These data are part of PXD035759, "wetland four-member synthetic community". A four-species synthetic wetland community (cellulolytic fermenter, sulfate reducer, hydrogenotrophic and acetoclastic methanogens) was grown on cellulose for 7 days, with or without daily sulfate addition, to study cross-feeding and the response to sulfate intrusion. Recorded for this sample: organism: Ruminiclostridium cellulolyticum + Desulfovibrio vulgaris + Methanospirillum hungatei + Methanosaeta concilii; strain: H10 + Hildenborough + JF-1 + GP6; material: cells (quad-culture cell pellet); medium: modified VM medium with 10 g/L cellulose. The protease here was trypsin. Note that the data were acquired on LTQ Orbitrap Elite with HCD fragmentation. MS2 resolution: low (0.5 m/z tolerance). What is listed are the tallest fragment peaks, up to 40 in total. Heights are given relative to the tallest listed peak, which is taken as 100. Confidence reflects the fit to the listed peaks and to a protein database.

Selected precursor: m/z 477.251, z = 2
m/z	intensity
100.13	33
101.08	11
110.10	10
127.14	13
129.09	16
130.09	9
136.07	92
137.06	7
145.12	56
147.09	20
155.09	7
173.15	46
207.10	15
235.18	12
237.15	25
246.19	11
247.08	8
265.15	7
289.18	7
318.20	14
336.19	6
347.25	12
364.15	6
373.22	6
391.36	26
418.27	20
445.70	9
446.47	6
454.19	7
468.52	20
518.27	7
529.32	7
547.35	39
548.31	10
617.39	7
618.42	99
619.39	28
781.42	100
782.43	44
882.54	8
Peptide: ATYAEATVK
ID confidence: near certain, 99%
Calculated mass: 952.4866 Da | Explained intensity: 79% | Bond coverage: 8 of 8 | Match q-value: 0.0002 | From protein: Uncharacterized protein (Ccel_2529, B8I692) | Position in protein: 330-338 | Residues whose order the peaks leave open: none
Interpreted peaks:
129.09: y1-H2O
136.07: Imm-Y
145.12: a2
147.09: y1
155.09: b2-H2O
173.15: b2
246.19: y2
265.15: y5-H2O^2+
318.20: b3-H2O
336.19: b3
347.25: y3
391.36: y7^2+
418.27: y4
468.52: p-H2O^2+
518.27: b5-H2O
529.32: y5-H2O
547.35: y5
548.31: y5 13C
618.42: y6
619.39: y6 13C
781.42: y7
782.43: y7 13C
882.54: y8